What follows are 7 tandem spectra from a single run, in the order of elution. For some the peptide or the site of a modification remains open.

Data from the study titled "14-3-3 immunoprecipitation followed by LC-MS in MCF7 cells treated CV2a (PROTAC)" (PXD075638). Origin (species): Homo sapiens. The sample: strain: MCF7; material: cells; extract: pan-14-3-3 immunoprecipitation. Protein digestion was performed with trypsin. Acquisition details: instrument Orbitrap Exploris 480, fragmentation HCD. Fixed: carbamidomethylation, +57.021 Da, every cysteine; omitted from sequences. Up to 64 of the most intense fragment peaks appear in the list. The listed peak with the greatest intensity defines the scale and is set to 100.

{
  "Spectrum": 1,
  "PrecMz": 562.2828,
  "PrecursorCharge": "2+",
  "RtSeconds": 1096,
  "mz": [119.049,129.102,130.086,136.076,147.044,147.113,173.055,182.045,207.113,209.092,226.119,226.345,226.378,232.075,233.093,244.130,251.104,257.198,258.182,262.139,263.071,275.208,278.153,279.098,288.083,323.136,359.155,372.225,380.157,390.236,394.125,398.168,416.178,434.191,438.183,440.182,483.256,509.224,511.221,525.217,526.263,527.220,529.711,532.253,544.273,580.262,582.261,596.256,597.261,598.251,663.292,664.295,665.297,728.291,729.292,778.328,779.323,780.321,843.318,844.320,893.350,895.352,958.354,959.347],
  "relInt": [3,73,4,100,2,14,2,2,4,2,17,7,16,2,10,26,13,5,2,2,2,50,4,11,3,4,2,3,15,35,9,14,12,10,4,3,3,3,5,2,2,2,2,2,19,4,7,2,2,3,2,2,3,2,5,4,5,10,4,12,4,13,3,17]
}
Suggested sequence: unknown
Observed mass: 1122.551 Da

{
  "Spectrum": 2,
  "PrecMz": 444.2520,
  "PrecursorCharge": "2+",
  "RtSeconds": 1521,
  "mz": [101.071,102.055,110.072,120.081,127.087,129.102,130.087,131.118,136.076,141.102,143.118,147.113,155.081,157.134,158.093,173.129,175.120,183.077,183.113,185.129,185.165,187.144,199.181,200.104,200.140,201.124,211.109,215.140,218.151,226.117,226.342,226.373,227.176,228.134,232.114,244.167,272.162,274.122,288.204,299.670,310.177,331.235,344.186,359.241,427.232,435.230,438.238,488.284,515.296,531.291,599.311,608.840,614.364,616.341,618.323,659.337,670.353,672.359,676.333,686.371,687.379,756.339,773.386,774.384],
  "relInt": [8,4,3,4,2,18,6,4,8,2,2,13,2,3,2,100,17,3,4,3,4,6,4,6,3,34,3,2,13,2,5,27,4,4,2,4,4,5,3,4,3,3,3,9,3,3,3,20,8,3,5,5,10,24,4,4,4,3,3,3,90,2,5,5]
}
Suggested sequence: SLAQEALR
Assignment confidence: probable
PTMs: none
Theoretical neutral mass: 886.4872 Da
Observed mass: 886.489 Da
Residues the ladder does not order: S1-L2
Fragment annotation:
101.071,Imm-Q
102.055,Imm-E
157.134,internal LA-CO
158.093,y1-NH3
173.129,a2
175.120,y1
183.113,b2-H2O
185.129,internal LA
200.104,internal AQ
201.124,b2
244.167,a3
272.162,b3
288.204,y2
299.670,y5-H2O²⁺
359.241,y3
488.284,y4
599.311,y5-NH3
616.341,y5
670.353,y6-NH3
687.379,y6

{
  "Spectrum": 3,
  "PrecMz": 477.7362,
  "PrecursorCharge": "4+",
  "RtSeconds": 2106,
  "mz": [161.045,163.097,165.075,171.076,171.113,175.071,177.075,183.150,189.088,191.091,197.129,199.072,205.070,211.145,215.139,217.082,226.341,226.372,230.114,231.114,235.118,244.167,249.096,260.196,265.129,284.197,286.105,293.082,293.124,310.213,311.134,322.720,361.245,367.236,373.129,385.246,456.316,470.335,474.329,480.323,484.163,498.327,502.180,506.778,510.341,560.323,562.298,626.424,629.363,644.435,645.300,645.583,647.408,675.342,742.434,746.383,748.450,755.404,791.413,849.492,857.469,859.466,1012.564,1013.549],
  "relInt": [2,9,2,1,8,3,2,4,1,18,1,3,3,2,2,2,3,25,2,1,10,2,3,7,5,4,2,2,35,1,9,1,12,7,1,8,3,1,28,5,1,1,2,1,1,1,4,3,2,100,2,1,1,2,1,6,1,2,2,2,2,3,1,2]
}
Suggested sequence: SSESEFTQYTTHHILK
Assignment confidence: probable
PTMs: none
Theoretical neutral mass: 1906.9061 Da
Observed mass: 1906.916 Da
Residues the ladder does not order: E3-Q8, H13-I14, L15-K16
Fragment annotation:
175.071,b2
260.196,y2
286.105,b3-H2O
373.129,b4-H2O
502.180,b5-H2O
506.778,y8²⁺
510.341,y4
562.298,y9-NH3²⁺
647.408,y5
748.450,y6
849.492,y7
1012.564,y8

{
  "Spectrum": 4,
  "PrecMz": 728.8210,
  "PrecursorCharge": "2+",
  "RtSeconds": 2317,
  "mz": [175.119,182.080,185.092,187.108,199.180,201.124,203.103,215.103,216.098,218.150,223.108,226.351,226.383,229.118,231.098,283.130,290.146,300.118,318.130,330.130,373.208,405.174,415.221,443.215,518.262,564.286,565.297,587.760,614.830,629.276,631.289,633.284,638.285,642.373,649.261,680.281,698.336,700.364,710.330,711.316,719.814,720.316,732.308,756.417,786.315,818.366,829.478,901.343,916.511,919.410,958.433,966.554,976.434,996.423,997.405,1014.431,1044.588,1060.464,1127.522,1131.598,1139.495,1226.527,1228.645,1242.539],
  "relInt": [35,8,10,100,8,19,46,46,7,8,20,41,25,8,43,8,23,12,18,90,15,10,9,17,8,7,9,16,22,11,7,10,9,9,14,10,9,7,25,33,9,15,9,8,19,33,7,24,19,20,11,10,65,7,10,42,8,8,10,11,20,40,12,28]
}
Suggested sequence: not identified
Observed mass: 1455.627 Da

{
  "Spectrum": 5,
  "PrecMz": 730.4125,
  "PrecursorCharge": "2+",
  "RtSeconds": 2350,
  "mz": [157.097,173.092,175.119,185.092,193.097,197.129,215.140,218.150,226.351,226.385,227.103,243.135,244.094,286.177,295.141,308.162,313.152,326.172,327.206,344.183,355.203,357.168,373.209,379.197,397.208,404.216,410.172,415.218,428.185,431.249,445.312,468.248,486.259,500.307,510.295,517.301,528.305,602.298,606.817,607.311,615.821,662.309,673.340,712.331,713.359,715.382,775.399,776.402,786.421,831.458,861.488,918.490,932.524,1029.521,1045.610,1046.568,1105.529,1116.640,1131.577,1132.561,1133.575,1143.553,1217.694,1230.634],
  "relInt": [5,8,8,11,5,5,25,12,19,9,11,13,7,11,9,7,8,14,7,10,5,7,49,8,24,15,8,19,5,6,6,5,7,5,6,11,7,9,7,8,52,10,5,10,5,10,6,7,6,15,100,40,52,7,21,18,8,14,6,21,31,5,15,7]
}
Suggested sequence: unidentified
Observed mass: 1458.810 Da
Some peaks fit a peptide that may have been co-isolated: DDPSQSTNVLGEAK/2 at m/z 730.85, with y2 218.150, y4 404.216, y5 517.301, y8 831.458, y9 918.490, y11 1133.575, y12 1230.634

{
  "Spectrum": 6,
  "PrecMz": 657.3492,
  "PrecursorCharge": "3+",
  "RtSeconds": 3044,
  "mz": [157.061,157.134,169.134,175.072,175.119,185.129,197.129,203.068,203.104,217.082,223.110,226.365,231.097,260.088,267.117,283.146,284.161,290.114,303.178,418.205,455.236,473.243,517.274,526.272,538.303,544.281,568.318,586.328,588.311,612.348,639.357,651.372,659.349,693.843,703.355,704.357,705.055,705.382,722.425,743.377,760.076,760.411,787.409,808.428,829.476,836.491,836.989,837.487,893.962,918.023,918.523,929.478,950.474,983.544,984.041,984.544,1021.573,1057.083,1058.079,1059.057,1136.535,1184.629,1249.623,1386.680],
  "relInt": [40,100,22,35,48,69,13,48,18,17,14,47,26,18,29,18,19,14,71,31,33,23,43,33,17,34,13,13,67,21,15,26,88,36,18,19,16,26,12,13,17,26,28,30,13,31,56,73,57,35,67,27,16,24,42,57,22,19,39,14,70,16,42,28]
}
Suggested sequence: unassigned
Observed mass: 1969.026 Da
Some peaks fit a peptide that may have been co-isolated: LASTLVHLGEYQAAVDGAR/3 at m/z 657.68, with y1 175.119, b2 185.129, y3 303.178, y4 418.205, y5 517.274, y6 588.311, y7 659.349, b7 722.425, y8 787.409, y9 950.474, b10 1021.573, y11 1136.535, b11 1184.629, y12 1249.623, y13 1386.680

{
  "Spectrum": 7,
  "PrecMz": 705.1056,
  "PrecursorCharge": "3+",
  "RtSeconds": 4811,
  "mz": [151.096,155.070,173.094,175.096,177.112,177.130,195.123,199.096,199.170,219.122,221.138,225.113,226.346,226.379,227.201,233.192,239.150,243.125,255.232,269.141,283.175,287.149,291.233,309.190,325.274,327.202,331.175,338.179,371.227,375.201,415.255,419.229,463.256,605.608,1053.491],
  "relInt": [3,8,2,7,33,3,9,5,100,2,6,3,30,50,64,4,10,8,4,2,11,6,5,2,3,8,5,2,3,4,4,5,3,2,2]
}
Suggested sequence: no reliable match
Observed mass: 2112.295 Da